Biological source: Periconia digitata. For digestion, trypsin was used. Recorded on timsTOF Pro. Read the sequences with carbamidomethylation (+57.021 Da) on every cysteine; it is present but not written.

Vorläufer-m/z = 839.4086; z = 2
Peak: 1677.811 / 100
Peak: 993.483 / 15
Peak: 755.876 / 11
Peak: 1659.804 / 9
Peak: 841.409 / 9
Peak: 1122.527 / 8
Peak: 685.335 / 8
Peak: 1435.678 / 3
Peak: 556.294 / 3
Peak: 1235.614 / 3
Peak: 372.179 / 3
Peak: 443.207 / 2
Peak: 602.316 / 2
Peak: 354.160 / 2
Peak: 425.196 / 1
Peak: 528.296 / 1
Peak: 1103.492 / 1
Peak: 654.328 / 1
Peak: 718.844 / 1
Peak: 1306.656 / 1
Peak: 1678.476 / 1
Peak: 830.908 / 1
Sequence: EIEALEPEFEESKK
Assignment confidence: very likely, 90%
Modifications: none
Elemental formula: C74H116N16O28
Monoisotopic mass: 1676.8145 Da
Explained intensity: 82%
Organism: Periconia digitata
Stretches of unproven order: E1-I2, P7-K14
Labelled peaks:
1677.81: precursor
993.48: y8
1122.53: y9
685.34: b6
1435.68: y12
556.29: b5
1235.61: y10
372.18: b3
443.21: b4
602.32: y5-18
354.16: b3-18
425.20: b4-18
528.30: a5
1306.66: y11
830.91: precursor-17^2